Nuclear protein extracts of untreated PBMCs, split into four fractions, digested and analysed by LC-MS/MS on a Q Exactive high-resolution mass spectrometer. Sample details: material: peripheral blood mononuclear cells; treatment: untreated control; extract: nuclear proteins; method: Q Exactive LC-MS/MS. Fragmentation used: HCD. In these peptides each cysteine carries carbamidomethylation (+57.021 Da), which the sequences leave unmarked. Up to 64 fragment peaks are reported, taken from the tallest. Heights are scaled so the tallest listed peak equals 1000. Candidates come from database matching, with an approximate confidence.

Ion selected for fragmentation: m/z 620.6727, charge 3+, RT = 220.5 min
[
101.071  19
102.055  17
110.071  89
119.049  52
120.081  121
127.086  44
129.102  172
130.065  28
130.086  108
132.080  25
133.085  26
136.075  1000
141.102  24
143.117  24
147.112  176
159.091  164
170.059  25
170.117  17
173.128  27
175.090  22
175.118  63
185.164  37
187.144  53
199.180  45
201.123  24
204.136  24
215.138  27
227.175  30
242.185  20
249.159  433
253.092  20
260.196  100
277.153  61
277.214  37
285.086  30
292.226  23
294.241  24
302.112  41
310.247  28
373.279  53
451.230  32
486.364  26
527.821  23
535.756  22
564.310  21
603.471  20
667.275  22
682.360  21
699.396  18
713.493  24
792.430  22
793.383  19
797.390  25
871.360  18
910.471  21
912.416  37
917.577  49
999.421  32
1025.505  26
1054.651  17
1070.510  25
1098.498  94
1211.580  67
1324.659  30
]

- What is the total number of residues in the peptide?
  Its length is 16 residues.

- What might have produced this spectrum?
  {"YLWDLDHGFAGVILIK": "99%"}

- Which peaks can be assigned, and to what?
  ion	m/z
immonium Y	136.075
a2	249.159
y1	147.112
y1-H2O	129.102
immonium W	159.091
immonium F	120.081
y1-NH3	130.086
y2	260.196
immonium H	110.071
b2	277.153
y3++	187.144
y3	373.279
y9	917.577
int(IL-CO)	199.180
int(WD)	302.112
int(IL)	227.175
y4	486.364
y7	713.493
y10++	527.821
y14++	792.430
int(DH)	253.092
y2-H2O	242.185
y13++	699.396

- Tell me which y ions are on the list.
  y1, y2, y3, y4, y7, y9, y10, y13 and y14.